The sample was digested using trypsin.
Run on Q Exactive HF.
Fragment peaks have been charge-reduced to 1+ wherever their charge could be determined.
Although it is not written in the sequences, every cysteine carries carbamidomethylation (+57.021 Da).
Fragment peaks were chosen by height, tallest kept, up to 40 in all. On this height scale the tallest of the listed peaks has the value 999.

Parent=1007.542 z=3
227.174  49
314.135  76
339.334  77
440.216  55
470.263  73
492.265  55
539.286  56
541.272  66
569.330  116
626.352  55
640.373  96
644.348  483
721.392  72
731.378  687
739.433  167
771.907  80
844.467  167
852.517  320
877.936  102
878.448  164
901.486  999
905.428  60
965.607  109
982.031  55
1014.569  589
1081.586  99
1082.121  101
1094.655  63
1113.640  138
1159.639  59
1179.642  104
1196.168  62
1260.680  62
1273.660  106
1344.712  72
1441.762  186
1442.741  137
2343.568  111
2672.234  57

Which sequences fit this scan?
LGVEAVVALLEATPDTPACVIGLSGNQAVR
Chance of being right: 99%

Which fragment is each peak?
{"644.348": "y6", "731.378": "y7", "844.467": "y8", "901.486": "y9", "1014.569": "y10", "1113.640": "y11", "1273.660": "y12", "1344.712": "y13", "1441.762": "y14", "721.392": "y14++", "771.907": "y15++", "877.936": "y17++", "470.263": "b5", "569.330": "b6", "739.433": "b8", "852.517": "b9", "965.607": "b10", "1094.655": "b11", "227.174": "internal LL", "314.135": "internal TPD"}